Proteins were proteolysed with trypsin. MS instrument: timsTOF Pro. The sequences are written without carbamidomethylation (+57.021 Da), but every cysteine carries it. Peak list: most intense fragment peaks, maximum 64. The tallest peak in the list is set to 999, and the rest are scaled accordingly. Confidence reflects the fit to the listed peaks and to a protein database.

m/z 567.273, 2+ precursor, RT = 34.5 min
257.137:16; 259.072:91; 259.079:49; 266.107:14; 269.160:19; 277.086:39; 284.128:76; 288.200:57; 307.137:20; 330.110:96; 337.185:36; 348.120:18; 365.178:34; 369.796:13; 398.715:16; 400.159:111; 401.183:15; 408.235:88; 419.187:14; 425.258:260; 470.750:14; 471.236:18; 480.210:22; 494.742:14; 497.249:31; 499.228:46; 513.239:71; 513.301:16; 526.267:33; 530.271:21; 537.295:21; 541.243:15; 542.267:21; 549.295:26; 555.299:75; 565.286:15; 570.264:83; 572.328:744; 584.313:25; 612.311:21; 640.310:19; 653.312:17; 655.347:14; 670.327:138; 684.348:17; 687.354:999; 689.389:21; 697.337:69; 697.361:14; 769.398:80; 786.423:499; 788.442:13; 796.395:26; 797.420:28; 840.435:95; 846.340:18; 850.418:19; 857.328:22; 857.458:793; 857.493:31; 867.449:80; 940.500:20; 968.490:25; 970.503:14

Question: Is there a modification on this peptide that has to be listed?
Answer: Yes. To be listed: oxidation on M2.

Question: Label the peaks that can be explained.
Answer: y2 +LR 288.20, y3 +H 425.26, y4 +F 572.33, y5 +D 687.35, y6 +V 786.42, y7 +A 857.46, b2 +EM(ox) 277.09, b3 +A 348.12, b7 846.34, b8++ +L 480.21, y3-NH3 408.24, y4-NH3 555.30, y5-NH3 670.33, y6-NH3 769.40, y7-NH3 840.44, y8-CH4SO 940.50, b2-H2O 259.07, b3-H2O 330.11, int DFH 400.16, int VDFH 499.23, int DFHL 513.24

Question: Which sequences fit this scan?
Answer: EM(ox)AVDFHLR (0.99)

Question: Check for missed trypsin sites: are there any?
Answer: No.

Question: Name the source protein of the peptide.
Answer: Zona pellucida sperm-binding protein 3 (LOC113092455, A0A6P6NZ04, Carassius auratus), residues 102 to 110 (shared; other genes: 19).

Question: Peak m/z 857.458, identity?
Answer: m/z 857.458 is labelled y7, which refers to the last 7 residues (AVDFHLR), charge 1+.

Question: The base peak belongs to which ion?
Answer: The signal at m/z 687.354 is annotated y5: the last 5 residues (DFHLR), charge 1+.